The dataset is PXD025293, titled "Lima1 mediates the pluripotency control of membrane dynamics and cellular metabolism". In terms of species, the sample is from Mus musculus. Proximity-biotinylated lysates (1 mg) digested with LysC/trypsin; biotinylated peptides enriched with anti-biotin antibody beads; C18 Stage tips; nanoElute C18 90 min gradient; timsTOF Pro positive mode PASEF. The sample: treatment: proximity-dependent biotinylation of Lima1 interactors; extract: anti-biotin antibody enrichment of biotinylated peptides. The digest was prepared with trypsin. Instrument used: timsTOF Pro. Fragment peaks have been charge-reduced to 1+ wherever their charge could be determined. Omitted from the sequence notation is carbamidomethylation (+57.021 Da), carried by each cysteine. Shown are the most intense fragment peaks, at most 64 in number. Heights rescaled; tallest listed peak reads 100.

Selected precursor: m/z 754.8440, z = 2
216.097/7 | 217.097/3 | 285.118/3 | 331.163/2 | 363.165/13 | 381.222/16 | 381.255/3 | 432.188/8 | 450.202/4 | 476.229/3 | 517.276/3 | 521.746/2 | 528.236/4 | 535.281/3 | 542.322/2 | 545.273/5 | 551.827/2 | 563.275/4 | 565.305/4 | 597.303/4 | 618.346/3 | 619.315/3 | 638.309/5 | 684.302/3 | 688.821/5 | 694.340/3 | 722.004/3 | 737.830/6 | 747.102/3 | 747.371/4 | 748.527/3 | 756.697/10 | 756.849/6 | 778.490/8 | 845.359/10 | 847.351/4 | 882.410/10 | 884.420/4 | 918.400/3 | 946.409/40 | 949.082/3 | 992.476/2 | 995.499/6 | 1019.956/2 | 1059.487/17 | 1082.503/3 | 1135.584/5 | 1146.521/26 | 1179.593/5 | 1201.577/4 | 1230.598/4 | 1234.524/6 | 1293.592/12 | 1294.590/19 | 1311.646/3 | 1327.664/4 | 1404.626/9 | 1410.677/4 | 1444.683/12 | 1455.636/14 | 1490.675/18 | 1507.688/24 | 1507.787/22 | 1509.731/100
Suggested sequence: SQFSLTN(-nh3)GM(ox)YPHK (medium)
Observed mass: 1507.673 Da
Assigned peaks: 946.409 (y8), 1146.521 (y10), 1294.590 (y11 isotope), 1059.487 (y9), 381.222 (y3), 363.165 (b3), 1293.592 (y11), 882.410 (y8-CH4SO), 845.359 (y7), 1404.626 (y12-NH3), 432.188 (b4-H2O), 216.097 (b2), 995.499 (y9-CH4SO), 545.273 (b5-H2O), 563.275 (b5), 450.202 (b4)